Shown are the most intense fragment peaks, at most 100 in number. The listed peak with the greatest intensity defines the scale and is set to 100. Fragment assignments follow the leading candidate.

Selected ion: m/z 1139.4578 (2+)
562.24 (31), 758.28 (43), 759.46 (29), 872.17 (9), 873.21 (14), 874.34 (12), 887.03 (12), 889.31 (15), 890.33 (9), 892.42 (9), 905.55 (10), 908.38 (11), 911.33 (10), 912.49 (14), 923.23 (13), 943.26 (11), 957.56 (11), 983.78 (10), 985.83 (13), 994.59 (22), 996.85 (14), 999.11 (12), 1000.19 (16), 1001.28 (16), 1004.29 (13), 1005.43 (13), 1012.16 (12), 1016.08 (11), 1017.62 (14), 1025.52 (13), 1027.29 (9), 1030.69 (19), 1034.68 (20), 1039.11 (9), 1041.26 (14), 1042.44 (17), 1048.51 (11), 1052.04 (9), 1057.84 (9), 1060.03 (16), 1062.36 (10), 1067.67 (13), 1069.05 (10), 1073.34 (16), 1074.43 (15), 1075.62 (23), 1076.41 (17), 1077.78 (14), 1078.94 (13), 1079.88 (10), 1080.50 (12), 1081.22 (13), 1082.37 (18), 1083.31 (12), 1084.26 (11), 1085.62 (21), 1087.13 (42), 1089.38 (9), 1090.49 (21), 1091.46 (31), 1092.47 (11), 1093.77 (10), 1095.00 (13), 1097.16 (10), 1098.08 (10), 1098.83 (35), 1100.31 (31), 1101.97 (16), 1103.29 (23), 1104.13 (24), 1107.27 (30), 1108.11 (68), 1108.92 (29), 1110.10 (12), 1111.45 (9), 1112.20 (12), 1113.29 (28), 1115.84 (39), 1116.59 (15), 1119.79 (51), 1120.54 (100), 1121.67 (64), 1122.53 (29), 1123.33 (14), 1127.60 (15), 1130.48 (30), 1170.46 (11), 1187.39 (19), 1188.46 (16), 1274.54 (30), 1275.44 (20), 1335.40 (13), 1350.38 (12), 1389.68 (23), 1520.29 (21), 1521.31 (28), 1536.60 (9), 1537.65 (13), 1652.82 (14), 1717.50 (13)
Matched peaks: 758.28 -> y7, 562.24 -> y5, 1091.46 -> b9, 1274.54 -> y12, 1389.68 -> y13, 1520.29 -> b13, 1275.44 -> y12 isotope, 1187.39 -> y11, 1188.46 -> y11 isotope, 1073.34 -> b9-H2O, 889.31 -> b7, 873.21 -> y8, 1004.29 -> b8, 1092.47 -> b9 isotope, 1536.60 -> y14, 890.33 -> b7 isotope
Match: AM[Oxidation]TDC[Carbamidomethyl]FM[Oxidation]DSGPC[Carbamidomethyl]DPVSQSLK (99%)
Modifications: oxidation on M2, carbamidomethylation on C5, oxidation on M7 and carbamidomethylation on C12 | Elemental formula: C91H144N24O36S4 | Mass error: -2.1 ppm | Backbone bonds with an ion: 7 of 19 | Source protein: Chemosensory protein (A0A220K8M0) | Protein positions: 64-83

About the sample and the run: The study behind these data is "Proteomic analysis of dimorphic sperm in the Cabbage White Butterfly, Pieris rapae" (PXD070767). The sample material stems from Pieris rapae rapae. Recorded for this sample: health: wild-caught adult male. The digesting enzyme was trypsin. Spectra from Orbitrap Fusion Lumos, fragmentation method CID. Low-resolution MS/MS; allow 0.5 m/z on fragment masses.